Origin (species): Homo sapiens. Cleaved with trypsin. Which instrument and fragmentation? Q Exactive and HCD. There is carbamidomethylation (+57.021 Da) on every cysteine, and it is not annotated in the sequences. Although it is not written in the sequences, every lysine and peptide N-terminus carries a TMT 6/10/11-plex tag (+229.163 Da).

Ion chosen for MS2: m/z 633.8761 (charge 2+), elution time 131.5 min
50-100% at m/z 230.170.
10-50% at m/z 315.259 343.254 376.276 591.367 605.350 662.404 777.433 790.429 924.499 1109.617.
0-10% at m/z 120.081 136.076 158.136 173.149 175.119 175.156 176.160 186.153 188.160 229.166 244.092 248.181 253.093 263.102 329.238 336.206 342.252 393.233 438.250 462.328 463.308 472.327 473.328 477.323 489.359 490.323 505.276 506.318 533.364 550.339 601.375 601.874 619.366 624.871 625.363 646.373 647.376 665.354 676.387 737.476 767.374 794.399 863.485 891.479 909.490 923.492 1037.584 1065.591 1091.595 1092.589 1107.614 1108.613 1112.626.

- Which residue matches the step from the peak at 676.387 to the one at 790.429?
  Gap: 114.042 | Match: asparagine (N) | Residue mass: 114.043

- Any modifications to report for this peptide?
  No modification to report.

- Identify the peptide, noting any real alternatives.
  1) IFDANTK (85%)

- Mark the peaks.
  120.081: imm. F
230.170: cleaved tag
263.102: internal FD
315.259: a1
343.254: b1
376.276: y1
462.328: a2
477.323: y2
490.323: b2
591.367: y3
605.350: b3
624.871: precursor-H2O++
625.363: precursor-NH3++
662.404: y4
676.387: b4
777.433: y5
790.429: b5
863.485: a6
891.479: b6
924.499: y6